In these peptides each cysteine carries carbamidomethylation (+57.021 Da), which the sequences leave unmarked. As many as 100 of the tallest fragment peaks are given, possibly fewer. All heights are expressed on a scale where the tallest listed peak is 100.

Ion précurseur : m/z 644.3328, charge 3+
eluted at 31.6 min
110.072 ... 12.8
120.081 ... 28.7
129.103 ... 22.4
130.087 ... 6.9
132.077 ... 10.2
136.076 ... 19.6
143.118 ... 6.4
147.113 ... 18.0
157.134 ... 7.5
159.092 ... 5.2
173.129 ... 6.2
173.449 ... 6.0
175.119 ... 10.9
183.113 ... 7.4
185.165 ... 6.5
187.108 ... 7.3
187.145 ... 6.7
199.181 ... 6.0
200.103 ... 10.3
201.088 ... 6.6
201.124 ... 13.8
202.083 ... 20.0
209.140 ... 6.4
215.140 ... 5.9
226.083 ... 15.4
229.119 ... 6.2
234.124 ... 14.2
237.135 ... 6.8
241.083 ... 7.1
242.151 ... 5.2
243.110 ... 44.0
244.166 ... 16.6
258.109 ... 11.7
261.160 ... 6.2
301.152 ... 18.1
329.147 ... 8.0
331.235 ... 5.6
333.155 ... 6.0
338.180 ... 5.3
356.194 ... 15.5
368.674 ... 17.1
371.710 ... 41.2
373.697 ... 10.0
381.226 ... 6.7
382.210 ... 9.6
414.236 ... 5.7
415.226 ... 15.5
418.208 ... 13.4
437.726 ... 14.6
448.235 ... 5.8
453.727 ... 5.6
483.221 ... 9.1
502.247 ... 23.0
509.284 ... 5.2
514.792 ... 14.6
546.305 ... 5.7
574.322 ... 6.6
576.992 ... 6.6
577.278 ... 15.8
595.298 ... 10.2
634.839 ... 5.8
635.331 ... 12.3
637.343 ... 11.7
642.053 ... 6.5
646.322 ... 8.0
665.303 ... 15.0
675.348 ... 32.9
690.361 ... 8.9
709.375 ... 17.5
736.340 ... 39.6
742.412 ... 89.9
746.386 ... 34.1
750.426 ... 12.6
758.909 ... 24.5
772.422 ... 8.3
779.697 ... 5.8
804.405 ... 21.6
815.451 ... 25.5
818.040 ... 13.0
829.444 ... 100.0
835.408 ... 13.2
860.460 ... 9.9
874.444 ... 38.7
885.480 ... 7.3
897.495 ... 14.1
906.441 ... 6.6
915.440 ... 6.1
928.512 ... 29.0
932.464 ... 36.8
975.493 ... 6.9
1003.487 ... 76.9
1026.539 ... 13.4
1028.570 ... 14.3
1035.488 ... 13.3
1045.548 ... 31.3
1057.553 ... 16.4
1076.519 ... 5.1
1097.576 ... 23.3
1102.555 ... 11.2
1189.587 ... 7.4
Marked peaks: 147.11 [y1] | 331.24 [y3] | 574.32 [y5] | 742.41 [y7] | 371.71 [y7++] | 829.44 [y8] | 415.23 [y8++] | 928.51 [y9] | 1057.55 [y10] | 546.31 [b4] | 675.35 [b5] | 338.18 [b5++] | 746.39 [b6] | 373.70 [b6++] | 874.44 [b7] | 437.73 [b7++] | 1003.49 [b8] | 502.25 [b8++] | 1102.56 [b9] | 1189.59 [b10] | 595.30 [b10++] | 129.10 [y1-H2O] | 130.09 [y1-NH3] | 381.23 [b3-H2O] | 382.21 [b3-NH3] | 975.49 [a8] | 187.11 [internal VS] | 200.10 [internal AQ] | 201.09 [internal EA] | 201.12 [internal EV-CO] | 229.12 [internal EV] | 258.11 [internal QE] | 329.15 [internal EAQ] | 483.22 [internal PANEA] | 120.08 [immonium F]
Match: IREFEAQEVSPANEAIK (almost certain)
Formula: C84H135N23O29
Error: -1.6 ppm
Explained intensity: 48%
Cleavages seen: 10 of 16
Measured neutral mass: 1929.977 Da

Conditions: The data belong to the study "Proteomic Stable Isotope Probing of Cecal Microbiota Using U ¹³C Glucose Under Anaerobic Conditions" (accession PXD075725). Sample details: organism: mouse cecal microbiota; treatment: 100% U-13C glucose labelling; medium: deoxygenated M9 medium with 0.3 g/L sodium thioglycolate; setting: anaerobic incubation. Proteins were proteolysed with trypsin. Instrument: Orbitrap Fusion Lumos, HCD.